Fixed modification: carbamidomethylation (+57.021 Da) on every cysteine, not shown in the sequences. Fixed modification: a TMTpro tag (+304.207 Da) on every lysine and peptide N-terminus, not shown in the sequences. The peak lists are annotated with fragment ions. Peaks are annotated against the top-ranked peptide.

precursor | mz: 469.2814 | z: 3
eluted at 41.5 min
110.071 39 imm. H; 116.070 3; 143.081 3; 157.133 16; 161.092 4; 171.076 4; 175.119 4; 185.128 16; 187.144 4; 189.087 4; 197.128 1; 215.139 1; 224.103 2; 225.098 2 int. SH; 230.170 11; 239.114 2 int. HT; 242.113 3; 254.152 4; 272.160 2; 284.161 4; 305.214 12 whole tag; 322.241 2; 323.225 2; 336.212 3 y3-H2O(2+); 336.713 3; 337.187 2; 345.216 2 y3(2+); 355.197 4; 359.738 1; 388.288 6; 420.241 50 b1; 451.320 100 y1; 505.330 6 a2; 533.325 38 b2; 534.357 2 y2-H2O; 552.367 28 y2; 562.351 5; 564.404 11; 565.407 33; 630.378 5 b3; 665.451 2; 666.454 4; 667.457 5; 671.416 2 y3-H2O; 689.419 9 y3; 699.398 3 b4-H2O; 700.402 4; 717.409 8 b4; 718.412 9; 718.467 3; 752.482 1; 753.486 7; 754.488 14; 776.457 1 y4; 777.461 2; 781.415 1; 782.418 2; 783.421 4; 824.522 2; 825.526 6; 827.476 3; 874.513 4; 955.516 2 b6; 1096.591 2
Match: DLPSHTK (prob. 99%)
Formula: C50[13C]14H106N12[15N]4O18
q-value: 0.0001
Precursor neutral mass: 1404.822 Da
Residues whose order the peaks leave open: none

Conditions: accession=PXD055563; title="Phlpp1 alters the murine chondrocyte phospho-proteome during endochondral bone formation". The material is from Mus musculus. The sample: material: chondrocytes; extract: total protein (unenriched); fraction: 04. Enzymatic digestion was performed using trypsin. Instrument used: Orbitrap Fusion Lumos.